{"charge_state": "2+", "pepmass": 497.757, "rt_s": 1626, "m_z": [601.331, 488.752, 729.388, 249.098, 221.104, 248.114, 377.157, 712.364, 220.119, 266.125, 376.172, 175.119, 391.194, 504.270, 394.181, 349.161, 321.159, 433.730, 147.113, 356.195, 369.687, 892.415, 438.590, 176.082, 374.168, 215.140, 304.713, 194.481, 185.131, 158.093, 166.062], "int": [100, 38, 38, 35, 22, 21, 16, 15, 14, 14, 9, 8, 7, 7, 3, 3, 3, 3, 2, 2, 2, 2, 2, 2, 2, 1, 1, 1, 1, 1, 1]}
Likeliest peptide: QHQPLSER [99%]
Theoretical neutral mass: 993.4992 Da | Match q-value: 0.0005 | Neutral mass: 993.499 Da
Ions assigned: 158.093 = y1-NH3 | 175.119 = y1 | 248.114 = b2-H2O | 249.098 = b2-NH3 | 266.125 = b2 | 356.195 = y6-H2O++ | 374.168 = y3-NH3 | 376.172 = b3-H2O | 377.157 = b3-NH3 | 391.194 = y3 | 394.181 = b3 | 433.730 = y7++ | 488.752 = precursor-H2O++ | 601.331 = y5 | 712.364 = y6-NH3 | 729.388 = y6

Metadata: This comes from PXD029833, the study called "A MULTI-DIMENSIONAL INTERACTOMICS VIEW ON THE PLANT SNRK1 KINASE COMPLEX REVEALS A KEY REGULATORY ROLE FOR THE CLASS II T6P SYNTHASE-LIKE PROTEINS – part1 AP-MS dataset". This one is from Arabidopsis thaliana. Digested with trypsin.